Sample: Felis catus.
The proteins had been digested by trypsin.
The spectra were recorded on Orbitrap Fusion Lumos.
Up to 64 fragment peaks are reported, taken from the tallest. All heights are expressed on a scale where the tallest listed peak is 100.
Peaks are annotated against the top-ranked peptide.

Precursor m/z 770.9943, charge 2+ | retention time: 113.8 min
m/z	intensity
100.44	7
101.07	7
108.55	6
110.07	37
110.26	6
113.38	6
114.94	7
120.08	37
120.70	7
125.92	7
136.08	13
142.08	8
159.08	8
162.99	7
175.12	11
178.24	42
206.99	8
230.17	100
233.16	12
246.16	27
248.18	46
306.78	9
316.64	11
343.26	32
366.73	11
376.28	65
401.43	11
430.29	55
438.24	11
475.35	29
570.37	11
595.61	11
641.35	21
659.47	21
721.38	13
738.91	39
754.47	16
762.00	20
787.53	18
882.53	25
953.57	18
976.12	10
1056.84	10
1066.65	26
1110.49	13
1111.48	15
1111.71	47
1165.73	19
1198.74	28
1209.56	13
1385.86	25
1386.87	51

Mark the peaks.
y1 +K(tmt) at 376.28, y2 +V at 475.35, y4 +AL at 659.47, y5 +Q at 787.53, y9 at 1111.71, y10 +S at 1198.74, b1 +(tmt)-L at 343.26, b2 +S at 430.29, b6 at 754.47, b7 +Q at 882.53, b8 +A at 953.57, b9 +L at 1066.65, b10 +V at 1165.73, prec-H2O++ at 762.00, imm. Q at 101.07, intact tag at 230.17

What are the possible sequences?
(tmt)-LSPAGVQALVK(tmt)
Conf.: confident, 99%
Competing matches: n/a